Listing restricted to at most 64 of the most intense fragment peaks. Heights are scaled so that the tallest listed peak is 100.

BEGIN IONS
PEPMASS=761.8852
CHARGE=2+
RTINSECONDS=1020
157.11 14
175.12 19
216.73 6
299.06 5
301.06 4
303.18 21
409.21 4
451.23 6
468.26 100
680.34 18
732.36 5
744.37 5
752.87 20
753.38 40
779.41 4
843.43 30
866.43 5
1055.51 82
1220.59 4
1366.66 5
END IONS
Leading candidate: RPVDPDVSPQEQR, high
Modifications: none | Calculated mass: 1521.7536 Da | From protein: Phosphatidylglycerol--prolipoprotein diacylglyceryl transferase (lgt, Q0RFY2) | Measured neutral mass: 1521.756 Da
Interpreted peaks: 468.26 is b4+ | 1055.51 is y9+ | 753.38 is precursor-NH3++ | 843.43 is y7+ | 303.18 is y2+ | 752.87 is precursor-H2O++ | 175.12 is y1+ | 680.34 is b6+ | 157.11 is y1-H2O+ | 451.23 is b4-NH3+ | 1366.66 is y12+ | 744.37 is y6+ | 866.43 is b8+ | 409.21 is internal PVDP | 1220.59 is b11+ | 779.41 is b7+

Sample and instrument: The analysed material came from Frankia alni ACN14a. Recorded for this sample: strain: ACN14a. The enzyme used for digestion was trypsin. Acquired on Q Exactive.